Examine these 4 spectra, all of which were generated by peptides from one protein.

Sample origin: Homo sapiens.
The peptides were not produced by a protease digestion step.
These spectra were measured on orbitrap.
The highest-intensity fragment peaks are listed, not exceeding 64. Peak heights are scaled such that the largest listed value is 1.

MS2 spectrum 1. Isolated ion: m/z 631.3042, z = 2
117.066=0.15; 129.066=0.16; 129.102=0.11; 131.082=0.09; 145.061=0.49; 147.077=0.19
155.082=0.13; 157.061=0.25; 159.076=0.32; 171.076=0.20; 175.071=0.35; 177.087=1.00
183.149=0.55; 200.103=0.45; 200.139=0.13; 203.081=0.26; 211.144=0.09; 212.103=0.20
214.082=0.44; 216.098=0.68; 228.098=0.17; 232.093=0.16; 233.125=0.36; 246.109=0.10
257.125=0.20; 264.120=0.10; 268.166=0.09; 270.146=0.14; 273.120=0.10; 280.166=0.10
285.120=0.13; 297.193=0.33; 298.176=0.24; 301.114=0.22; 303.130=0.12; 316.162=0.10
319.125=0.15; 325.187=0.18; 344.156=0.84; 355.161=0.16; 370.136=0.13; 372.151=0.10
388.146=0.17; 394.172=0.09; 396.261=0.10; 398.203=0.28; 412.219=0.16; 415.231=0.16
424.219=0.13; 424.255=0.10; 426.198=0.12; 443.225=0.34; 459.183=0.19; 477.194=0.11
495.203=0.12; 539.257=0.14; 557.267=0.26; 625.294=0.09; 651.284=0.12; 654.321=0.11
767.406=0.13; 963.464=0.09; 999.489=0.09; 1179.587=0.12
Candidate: SGAQVGGPISSGSSA - near certain
Peak labels:
* 177.087 = y2+
* 344.156 = b4+
* 216.098 = b3+
* 145.061 = b2+
* 214.082 = internal-SSG-H2O
* 443.225 = b5+
* 159.076 = y2-H2O+
* 557.267 = b7+
* 298.176 = internal-PIS
* 212.103 = internal-GGP
* 257.125 = internal-GAQ
* 325.187 = internal-GGPI
* 232.093 = internal-SSG
* 415.231 = a5+
* 117.066 = a2+
* 319.125 = internal-SSGS
* 539.257 = b7-H2O+
* 767.406 = b9+
* 495.203 = y6+
* 426.198 = b5-NH3+
* 303.130 = y4-H2O+
* 654.321 = b8+
* 477.194 = y6-H2O+
* 280.166 = internal-PIS-H2O
* 246.109 = y3-H2O+
* 316.162 = a4+
* 264.120 = y3+
* 268.166 = internal-GPI

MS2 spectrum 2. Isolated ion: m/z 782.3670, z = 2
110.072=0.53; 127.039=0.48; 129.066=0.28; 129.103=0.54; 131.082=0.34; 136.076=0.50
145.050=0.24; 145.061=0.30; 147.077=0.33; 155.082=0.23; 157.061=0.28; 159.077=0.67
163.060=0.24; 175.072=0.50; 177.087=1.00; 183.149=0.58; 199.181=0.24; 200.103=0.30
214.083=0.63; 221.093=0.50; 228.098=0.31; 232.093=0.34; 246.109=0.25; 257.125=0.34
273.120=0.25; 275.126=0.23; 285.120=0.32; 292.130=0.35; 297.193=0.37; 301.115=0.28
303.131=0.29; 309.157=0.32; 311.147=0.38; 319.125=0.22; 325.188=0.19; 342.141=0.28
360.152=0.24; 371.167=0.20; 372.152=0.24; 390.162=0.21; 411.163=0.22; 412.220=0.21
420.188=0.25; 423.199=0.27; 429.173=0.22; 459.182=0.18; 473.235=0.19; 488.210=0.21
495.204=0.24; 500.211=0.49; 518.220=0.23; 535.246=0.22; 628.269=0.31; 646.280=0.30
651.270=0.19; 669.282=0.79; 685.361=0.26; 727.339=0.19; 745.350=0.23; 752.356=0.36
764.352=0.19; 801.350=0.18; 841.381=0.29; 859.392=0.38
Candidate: SASGSGAQVGGPISSGSSA - near certain
Peak labels:
* 177.087 = y2+
* 159.077 = b2+
* 214.083 = internal-SGS-H2O
* 500.211 = b7-H2O+
* 859.392 = b11+
* 131.082 = a2+
* 257.125 = internal-GAQ
* 232.093 = internal-SGS
* 285.120 = b4-H2O+
* 228.098 = b3-H2O+
* 628.269 = b8-H2O+
* 646.280 = b8+
* 303.131 = b4+
* 841.381 = b11-H2O+
* 246.109 = b3+
* 273.120 = internal-GSGA
* 495.204 = y6+
* 372.152 = b5-H2O+
* 745.350 = b9+
* 518.220 = b7+
* 429.173 = b6-H2O+
* 319.125 = internal-SSGS
* 390.162 = b5+
* 325.188 = internal-GGPI
* 727.339 = b9-H2O+

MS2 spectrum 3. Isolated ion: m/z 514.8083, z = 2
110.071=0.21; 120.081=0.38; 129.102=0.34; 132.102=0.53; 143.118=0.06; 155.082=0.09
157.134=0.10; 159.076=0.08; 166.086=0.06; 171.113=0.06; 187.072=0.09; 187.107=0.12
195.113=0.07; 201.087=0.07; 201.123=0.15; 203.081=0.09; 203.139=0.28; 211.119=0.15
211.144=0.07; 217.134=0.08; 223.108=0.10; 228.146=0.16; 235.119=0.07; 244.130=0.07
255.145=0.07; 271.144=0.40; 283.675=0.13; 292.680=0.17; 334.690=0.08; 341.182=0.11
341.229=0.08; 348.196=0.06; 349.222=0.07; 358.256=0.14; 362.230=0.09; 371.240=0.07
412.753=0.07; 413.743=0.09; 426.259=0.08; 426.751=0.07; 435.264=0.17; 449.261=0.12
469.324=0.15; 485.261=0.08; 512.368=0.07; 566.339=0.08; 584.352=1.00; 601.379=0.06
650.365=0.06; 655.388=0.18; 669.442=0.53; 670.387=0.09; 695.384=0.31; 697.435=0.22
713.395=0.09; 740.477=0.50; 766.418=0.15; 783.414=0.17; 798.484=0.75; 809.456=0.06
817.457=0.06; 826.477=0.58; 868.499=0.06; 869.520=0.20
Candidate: ARLKDLEAL - near certain
Peak labels:
* 584.352 = b5+
* 798.484 = a7+
* 826.477 = b7+
* 132.102 = y1+
* 669.442 = a6+
* 203.139 = y2+
* 697.435 = b6+
* 292.680 = b5++
* 228.146 = b2+
* 469.324 = b4+
* 211.119 = b2-NH3+
* 283.675 = b5-H2O++
* 449.261 = b8++
* 413.743 = b7++
* 566.339 = b5-H2O+
* 341.229 = b3+
* 349.222 = b6++
* 809.456 = b7-NH3+

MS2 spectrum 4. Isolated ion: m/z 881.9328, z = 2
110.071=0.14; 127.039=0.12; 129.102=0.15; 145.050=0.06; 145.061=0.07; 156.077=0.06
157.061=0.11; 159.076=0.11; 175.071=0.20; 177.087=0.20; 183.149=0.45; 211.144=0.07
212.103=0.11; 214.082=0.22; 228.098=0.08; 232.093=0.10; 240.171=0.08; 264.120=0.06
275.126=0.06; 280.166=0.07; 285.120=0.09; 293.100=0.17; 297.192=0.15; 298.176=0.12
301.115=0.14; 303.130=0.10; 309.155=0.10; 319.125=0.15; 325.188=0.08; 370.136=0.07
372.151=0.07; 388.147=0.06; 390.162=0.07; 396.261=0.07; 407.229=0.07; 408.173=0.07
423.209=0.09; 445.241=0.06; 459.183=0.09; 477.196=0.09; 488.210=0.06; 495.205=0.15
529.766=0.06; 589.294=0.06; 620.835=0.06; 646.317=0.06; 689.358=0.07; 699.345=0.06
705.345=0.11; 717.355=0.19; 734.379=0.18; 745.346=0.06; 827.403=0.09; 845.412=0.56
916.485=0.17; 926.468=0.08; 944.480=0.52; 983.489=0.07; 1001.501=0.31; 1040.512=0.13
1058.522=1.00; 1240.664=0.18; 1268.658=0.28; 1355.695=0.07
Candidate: KASASGSGAQVGGPISSGSSA - near certain
Peak labels:
* 1058.522 = b13+
* 845.412 = b10+
* 944.480 = b11+
* 183.149 = internal-PI-CO
* 1001.501 = b12+
* 1268.658 = b15+
* 214.082 = internal-SGS-H2O
* 175.071 = internal-SS
* 177.087 = y2+
* 717.355 = b9+
* 1240.664 = a15+
* 916.485 = a11+
* 495.205 = y6+
* 319.125 = internal-SSGS
* 1040.512 = b13-H2O+
* 298.176 = internal-PIS
* 157.061 = internal-SS-H2O
* 212.103 = internal-GGP
* 159.076 = y2-H2O+
* 705.345 = y8+
* 232.093 = internal-SGS
* 303.130 = y4-H2O+
* 827.403 = b10-H2O+
* 423.209 = b10++
* 477.196 = y6-H2O+
* 926.468 = b11-H2O+
* 325.188 = internal-GGPI
* 211.144 = internal-PI
* 689.358 = a9+
* 390.162 = y5-H2O+
* 1355.695 = b16+
* 280.166 = internal-PIS-H2O
* 983.489 = b12-H2O+
* 145.061 = internal-SG
* 408.173 = y5+
* 589.294 = b7+
* 529.766 = b13++
* 264.120 = y3+
* 646.317 = b8+
* 699.345 = b9-H2O+
* 445.241 = b5+

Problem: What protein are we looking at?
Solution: Prelamin-A/C (LMNA, P02545).

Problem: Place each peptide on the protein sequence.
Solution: ARLKDLEAL (132-140), KASASGSGAQVGGPISSGSSA (597-617), SASGSGAQVGGPISSGSSA (599-617), SGAQVGGPISSGSSA (603-617).

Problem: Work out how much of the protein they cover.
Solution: 30 of 664 residues; coverage 5%.